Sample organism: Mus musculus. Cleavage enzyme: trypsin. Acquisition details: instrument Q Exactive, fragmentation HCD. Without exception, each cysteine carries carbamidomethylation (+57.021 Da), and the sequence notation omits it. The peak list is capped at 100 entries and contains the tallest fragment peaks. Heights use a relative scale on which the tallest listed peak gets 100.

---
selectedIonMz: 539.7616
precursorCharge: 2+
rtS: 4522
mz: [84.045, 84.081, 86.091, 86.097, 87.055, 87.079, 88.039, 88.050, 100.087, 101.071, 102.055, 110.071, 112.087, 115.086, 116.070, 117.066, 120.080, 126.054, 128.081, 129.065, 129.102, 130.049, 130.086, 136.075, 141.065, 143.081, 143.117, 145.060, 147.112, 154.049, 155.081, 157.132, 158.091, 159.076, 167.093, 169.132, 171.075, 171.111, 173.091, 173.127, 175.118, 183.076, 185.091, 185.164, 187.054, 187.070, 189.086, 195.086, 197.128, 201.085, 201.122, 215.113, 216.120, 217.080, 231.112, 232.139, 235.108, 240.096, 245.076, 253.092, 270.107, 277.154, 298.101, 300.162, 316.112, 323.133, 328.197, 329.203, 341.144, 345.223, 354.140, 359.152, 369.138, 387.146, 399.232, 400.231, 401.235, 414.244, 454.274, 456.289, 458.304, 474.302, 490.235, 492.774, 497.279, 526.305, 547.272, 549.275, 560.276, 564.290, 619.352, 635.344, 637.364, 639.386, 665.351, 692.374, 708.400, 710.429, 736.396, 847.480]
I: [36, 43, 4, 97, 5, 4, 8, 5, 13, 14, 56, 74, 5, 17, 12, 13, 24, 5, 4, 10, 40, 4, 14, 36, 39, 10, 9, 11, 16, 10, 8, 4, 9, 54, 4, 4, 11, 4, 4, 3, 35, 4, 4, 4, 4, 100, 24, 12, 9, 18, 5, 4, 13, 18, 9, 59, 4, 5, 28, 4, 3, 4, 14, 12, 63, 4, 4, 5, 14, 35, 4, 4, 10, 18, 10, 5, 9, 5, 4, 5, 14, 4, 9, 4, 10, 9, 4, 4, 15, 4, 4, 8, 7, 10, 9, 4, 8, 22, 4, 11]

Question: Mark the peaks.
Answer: Imm-E-H2O at 84.045, Imm-L/I at 86.097, a1 at 102.055, Imm-R-NH3 at 112.087, y1-NH3 at 158.091, a2 at 159.076, y1 at 175.118, b2 at 187.070, y2-NH3 at 215.113, y2 at 232.139, b3-H2O at 298.101, b3 at 316.112, y3-NH3 at 328.197, y3 at 345.223, a4 at 359.152, b4-H2O at 369.138, b4 at 387.146, y6 at 692.374

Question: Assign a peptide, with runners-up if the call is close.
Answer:
1) EGEAM(+15.99)TVLGR (prob. 0.98)

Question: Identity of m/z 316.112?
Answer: The peak at m/z 316.112 comes from b3, that is, the first 3 residues (EGE), charge 1+.

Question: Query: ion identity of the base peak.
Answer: You are looking at b2 at m/z 187.070, which corresponds to the first 2 residues (EG), charge 1+.

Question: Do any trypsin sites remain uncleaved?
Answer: None present.